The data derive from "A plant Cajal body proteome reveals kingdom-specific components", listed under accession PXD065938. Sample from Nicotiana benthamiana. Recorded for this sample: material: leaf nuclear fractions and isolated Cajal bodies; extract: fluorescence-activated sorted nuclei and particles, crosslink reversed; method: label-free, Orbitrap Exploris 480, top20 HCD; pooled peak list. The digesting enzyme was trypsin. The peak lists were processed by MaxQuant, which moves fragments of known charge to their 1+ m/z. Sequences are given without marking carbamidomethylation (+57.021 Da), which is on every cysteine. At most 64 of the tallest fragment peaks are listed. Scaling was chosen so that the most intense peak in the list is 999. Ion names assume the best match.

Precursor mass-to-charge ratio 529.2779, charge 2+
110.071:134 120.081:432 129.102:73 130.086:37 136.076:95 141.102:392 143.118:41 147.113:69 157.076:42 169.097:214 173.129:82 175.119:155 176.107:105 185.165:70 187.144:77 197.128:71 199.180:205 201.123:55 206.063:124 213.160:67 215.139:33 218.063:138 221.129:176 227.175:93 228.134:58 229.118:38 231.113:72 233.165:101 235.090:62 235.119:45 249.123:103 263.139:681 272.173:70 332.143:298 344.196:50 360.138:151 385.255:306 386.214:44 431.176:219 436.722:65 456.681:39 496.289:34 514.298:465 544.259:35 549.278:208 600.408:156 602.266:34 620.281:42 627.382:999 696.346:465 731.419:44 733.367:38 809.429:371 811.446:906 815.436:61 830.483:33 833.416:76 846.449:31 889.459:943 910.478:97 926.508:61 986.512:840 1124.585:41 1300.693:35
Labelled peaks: 175.12: y(1), 272.17: y(2), 386.21: y(3), 549.28: y(4), 696.35: y(5), 809.43: y(6), 910.48: y(7), 249.12: b(2), 231.11: b(2)-H2O, 344.20: b(3)-H2O, 221.13: a(2), 120.08: Imm-F, 136.08: Imm-Y
Possible peptides:
1. FTIFYNPR: 0.99
Molecular formula: C52H72N12O12
Monoisotopic mass: 1056.5393 Da
Precursor error: +1.9 ppm
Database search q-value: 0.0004
Measured neutral mass: 1056.541 Da
Stretches of unproven order: none